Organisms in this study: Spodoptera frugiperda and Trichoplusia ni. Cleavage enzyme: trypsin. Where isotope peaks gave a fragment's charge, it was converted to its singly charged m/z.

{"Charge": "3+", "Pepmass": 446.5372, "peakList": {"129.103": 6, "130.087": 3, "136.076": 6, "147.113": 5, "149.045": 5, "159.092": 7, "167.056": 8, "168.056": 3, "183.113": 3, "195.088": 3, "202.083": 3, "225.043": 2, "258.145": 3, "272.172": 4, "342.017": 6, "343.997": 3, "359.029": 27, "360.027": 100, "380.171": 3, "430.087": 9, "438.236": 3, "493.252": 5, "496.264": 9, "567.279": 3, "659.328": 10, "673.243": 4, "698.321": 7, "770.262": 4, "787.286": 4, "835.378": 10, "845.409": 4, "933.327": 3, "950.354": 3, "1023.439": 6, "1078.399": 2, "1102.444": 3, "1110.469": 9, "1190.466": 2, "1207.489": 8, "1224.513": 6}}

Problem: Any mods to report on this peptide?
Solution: No modifications to list.

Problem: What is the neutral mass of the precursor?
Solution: 1336.590 Da = 3 × (m/z − 1.00728).

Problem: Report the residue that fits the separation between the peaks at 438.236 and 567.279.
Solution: The gap equals 129.043 and corresponds to glutamate (E), which has a residue mass of 129.043.

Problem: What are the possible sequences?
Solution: INSGMHMEYQK (99%)

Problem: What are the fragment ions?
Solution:
835.378  y_6
1110.469  y_9
1207.489  y_10-17
698.321  y_5
129.103  y_1-18
1224.513  y_10
136.076  immonium Y
1023.439  y_8
147.113  y_1
130.087  y_1-17
258.145  y_2-17
567.279  y_4
438.236  y_3

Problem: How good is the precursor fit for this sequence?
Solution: Compared with the calculated m/z (446.5374), the error amounts to -0.5 ppm.

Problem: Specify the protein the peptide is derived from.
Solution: Uncharacterized protein LOC113496684 (LOC113496684, A0A7E5VTX1, Trichoplusia ni), residues 84 to 94.